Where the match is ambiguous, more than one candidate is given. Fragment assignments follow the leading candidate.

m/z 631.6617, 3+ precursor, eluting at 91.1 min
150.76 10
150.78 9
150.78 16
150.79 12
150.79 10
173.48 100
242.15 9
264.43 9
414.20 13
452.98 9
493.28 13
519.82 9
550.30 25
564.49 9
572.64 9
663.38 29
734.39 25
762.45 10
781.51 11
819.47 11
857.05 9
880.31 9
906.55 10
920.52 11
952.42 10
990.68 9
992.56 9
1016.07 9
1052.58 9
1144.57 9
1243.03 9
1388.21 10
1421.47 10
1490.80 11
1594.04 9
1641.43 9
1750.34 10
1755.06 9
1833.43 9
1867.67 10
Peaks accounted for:
493.28 → y5
550.30 → y6 +G
663.38 → y7 +L
762.45 → y8 +V
819.47 → y9 +G
920.52 → y10 +T
242.15 → internal LGA
Candidate peptides:
  ADGAAATATTAATGVLGAGFAK: 0.90
Mods: none; Elemental formula: C81H133N23O29; Theoretical neutral mass: 1891.9640 Da; Mass error: -0.4 ppm; Share of listed intensity explained: 20%; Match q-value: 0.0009; Organism: Chlamydomonas reinhardtii

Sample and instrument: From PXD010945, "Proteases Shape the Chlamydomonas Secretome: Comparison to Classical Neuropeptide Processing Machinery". The sample comes from Chlamydomonas reinhardtii. Recorded for this sample: material: soluble secretome of mating gametes; extract: SDS-PAGE gel slice, tryptic digest. Proteolysis was carried out with trypsin. MS instrument: Orbitrap Fusion | fragmentation: HCD.